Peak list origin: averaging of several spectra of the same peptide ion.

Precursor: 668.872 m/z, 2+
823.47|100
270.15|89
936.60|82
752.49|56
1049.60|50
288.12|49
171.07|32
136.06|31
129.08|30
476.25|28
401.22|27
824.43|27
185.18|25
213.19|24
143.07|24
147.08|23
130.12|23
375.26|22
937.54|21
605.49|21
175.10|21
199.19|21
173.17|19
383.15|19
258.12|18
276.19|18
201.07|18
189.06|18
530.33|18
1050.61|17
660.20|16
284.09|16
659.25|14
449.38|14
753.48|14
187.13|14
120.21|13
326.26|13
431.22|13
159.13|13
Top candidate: STVLLAFETVEK
Match confidence: confident
Lower-ranked matches: none in contention
Mods: none; Molecular formula: C61H101N13O20
Peak identities:
823.47|100 (y7)
270.15|89 (b3-H2O)
936.60|82 (y8)
752.49|56 (y6)
1049.60|50 (y9)
288.12|49 (b3)
171.07|32 (b2-H2O)
136.06|31 (?)
129.08|30 (y1-H2O)
476.25|28 (y4)
401.22|27 (b4)
824.43|27 (y7 iso1)
185.18|25 (?)
213.19|24 (?)
143.07|24 (?)
147.08|23 (y1)
130.12|23 (?)
375.26|22 (y3)
937.54|21 (y8 iso1)
605.49|21 (?)
175.10|21 (?)
199.19|21 (?)
173.17|19 (?)
383.15|19 (b4-H2O)
258.12|18 (y2-H2O)
276.19|18 (y2)
201.07|18 (?)
189.06|18 (b2)
530.33|18 (?)
1050.61|17 (y9 iso1)
660.20|16 (precursor-H2O++)
284.09|16 (?)
659.25|14 (?)
449.38|14 (?)
753.48|14 (y6 iso1)
187.13|14 (?)
120.21|13 (imm. F)
326.26|13 (?)
431.22|13 (?)
159.13|13 (?)

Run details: Material from Zea mays was analysed. Method used for fragmentation: HCD. Fragments were measured at unit resolution, so match them within 0.5 m/z.